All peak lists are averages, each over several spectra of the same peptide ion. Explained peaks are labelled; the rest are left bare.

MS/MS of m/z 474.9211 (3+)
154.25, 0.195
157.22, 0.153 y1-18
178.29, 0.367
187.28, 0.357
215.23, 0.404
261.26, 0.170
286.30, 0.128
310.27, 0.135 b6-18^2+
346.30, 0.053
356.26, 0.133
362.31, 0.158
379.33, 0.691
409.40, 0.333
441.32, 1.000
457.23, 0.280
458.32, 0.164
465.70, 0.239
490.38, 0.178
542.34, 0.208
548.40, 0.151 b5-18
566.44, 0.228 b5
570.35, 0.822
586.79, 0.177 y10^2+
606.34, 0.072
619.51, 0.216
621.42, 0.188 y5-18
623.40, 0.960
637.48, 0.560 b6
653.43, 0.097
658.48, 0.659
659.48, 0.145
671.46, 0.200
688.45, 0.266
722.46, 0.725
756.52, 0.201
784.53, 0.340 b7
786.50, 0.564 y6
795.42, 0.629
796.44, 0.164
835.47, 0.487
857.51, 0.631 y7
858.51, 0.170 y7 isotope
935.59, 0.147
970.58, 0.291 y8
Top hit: HLTTLAFHPTER
Estimated confidence: strong
Elemental formula: C64H99N19O18; Matched intensity: 25%; Backbone bonds with an ion: 5 of 11; Residues the ladder does not order: H1-L2, H8-R12

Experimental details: The origin of the sample is Zea mays. Note that fragmentation was by HCD. Fragments were measured at unit resolution, so match them within 0.5 m/z.